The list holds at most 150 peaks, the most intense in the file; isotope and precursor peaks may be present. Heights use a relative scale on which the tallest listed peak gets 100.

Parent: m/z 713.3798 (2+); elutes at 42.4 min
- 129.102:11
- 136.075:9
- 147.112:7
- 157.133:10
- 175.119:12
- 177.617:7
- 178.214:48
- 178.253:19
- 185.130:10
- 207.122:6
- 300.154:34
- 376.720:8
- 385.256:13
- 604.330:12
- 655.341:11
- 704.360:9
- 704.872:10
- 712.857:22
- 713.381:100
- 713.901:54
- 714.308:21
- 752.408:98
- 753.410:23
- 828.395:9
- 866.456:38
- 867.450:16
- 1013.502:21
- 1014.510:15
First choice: ALDLFNPPSAPQR, high
Mods: none
Chemical formula: C64H100N18O19
Monoisotopic mass: 1424.7412 Da
Matched intensity: 60%
Bonds covered: 7 of 12
Protein: Heat shock protein 22 (HSP22, A0A096ZSN4)
Location: 5-17
Neutral mass: 1424.745 Da
Residues whose order the peaks leave open: A1-L2, P8-Q12
What each peak is:
a(2) 157.133
y(1) 175.119
b(2) 185.130
b(3) 300.154
y(6) 655.341
parent-H2O++ 704.360
parent-NH3++ 704.872
parent++ 713.381
y(7) 752.408
y(7) M+1 753.410
y(8) 866.456
y(9) 1013.502
y(9) M+1 1014.510

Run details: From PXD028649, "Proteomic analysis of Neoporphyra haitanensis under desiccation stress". Organism(s): Pyropia haitanensis. Sample details: material: thalli; treatment: desiccation to 5% relative water content. The peptides come from proteins digested with trypsin. Spectra were acquired by HCD fragmentation; the instrument was Orbitrap Fusion Lumos.